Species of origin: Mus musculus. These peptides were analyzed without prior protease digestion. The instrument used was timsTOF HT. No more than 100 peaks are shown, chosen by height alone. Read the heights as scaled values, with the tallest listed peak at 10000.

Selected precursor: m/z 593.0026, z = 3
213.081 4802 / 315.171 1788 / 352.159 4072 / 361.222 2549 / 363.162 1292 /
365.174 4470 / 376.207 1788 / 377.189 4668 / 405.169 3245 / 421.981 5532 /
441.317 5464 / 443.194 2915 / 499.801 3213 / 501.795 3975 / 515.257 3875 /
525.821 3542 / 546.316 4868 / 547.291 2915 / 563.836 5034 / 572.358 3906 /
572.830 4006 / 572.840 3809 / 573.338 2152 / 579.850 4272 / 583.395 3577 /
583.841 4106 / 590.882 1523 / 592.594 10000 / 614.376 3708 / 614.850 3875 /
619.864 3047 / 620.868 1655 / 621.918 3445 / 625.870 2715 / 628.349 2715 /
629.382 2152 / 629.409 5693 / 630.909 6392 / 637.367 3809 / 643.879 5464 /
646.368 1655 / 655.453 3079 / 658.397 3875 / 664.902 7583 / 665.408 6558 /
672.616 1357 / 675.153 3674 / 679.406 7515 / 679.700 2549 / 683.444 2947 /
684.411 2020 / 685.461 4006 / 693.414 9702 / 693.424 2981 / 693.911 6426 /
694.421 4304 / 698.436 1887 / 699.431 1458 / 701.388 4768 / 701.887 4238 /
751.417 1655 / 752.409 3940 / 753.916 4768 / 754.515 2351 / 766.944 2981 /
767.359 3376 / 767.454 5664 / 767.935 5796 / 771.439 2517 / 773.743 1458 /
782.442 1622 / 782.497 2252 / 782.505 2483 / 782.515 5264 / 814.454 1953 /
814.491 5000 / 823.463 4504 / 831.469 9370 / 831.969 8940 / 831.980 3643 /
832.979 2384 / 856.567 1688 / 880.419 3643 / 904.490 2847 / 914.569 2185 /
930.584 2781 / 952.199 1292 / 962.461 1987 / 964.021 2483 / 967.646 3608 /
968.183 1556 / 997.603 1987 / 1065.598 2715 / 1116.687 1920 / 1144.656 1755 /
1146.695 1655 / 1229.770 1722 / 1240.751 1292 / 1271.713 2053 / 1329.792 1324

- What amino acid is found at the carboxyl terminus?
  That is proline (P).

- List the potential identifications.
  AKLKEIVTNFLAGFEP (confident, 99%)

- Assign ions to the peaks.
    693.414 b13²⁺
  831.469 b15²⁺
  831.969 b15²⁺ M+1
  664.902 b12²⁺
  665.408 b12²⁺ M+1
  693.911 b13²⁺ M+1
  441.317 b4
  782.515 b7
  563.836 b10-H2O²⁺
  572.840 b10²⁺
  655.453 a6
  766.944 b14²⁺
  683.444 b6
  754.515 a7
  573.338 b10²⁺ M+1
  629.382 b11²⁺
  684.411 b13-H2O²⁺
  997.603 b9
  1144.656 b10

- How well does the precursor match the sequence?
  With a calculated m/z of 593.0013, the error comes to +2.1 ppm.

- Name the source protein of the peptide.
  ATP synthase F(1) complex subunit alpha, mitochondrial (Atp5f1a, Q03265), residues 538 to 553.

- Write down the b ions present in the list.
  b4, b6, b7, b9, b10, b11, b12, b13, b14 and b15.